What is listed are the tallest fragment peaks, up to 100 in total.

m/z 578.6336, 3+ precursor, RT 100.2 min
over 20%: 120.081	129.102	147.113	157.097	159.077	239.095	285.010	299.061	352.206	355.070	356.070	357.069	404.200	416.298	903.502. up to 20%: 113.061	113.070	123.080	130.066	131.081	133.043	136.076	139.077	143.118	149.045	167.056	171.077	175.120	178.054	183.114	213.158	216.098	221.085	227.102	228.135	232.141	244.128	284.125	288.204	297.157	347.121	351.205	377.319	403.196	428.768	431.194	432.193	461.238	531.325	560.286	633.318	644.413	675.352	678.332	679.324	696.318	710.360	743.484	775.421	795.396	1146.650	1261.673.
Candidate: VGASASDGSVC[+57.0215]VLDLRK - confident
Modifications: carbamidomethylation on C11
Chemical formula: C71H124N22O26S
Calculated mass: 1732.8778 Da
Precursor error: +0.7 ppm
Cleavages seen: 11 of 16
Measured neutral mass: 1732.879 Da
Labelled peaks: a2 (129.102) | C(cam) immonium (133.043) | y1 (147.113) | b2 (157.097) | internal-GAS (216.098) | b3 (228.135) | internal-GSV (244.128) | b4-H2O (297.157) | internal-SDGS (347.121) | y3 (416.298) | y4 (531.325) | y5 (644.413) | y13(2+) (710.360) | y6 (743.484) | y7 (903.502) | y10 (1146.650) | y11 (1261.673)

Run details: The biological material was derived from Mus musculus. The sample: strain: Flp-In T-REx 293; material: cells; genotype: TBLR1 knockout; treatment: bait: wild-type TBLR1-mCherry. Digestion protease: trypsin. The peptide ions were fragmented by HCD.